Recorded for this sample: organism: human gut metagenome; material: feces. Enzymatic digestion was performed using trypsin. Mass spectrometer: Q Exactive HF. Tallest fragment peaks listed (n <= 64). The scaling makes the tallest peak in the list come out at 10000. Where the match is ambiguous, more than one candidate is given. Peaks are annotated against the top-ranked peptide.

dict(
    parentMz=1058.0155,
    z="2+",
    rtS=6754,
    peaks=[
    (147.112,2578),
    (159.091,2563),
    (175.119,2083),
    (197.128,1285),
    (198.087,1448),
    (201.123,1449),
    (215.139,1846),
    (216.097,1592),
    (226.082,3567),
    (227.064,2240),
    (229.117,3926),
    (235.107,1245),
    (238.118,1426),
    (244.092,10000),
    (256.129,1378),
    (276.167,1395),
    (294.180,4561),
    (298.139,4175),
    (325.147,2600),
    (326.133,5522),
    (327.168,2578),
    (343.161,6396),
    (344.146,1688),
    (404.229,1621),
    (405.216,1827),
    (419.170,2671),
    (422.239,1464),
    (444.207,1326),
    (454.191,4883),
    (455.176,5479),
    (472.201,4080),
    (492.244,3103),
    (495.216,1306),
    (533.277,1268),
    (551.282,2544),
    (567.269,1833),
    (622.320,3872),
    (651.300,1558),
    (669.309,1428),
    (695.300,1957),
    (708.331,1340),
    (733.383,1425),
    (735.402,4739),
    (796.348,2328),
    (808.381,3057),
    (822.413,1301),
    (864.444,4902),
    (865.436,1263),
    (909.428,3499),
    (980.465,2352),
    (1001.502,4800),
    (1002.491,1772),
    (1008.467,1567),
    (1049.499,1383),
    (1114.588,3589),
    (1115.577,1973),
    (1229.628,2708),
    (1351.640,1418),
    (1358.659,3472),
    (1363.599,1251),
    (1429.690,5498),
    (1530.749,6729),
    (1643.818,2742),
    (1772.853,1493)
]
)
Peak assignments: y1 147.11, LT-18 internal 197.13, VE-28 internal 201.12, LT internal 215.14, a2 216.10, b2-18 226.08, b2-17 227.06, VE internal 229.12, b2 244.09, y2 294.18, b3-18 325.15, b3-17 326.13, b3 343.16, DVE internal 344.15, y3-18 404.23, y3-17 405.22, y3 422.24, a4 444.21, b4-18 454.19, b4-17 455.18, b4 472.20, EDLH internal 495.22, y4-18 533.28, y4 551.28, b5-18 567.27, y5 622.32, b6-17 669.31, y6 735.40, y14^2+ 822.41, y7 864.44, y8 1001.50, p-17^2+ 1049.50, y9 1114.59, y10 1229.63, y11 1358.66, b12-17 1363.60, y12 1429.69, y13 1530.75, y14 1643.82, y15 1772.85
Proposed peptide: QDVELTAEDLHELAEQFK (confidence 0.99)
Mods: none
Theoretical neutral mass: 2114.0168 Da
Precursor mass error: -0.2 ppm
Share of listed intensity explained: 72%
Backbone bonds with an ion: 16 of 17
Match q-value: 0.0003
Observed mass: 2114.016 Da
Residues the ladder does not order: Q1-D2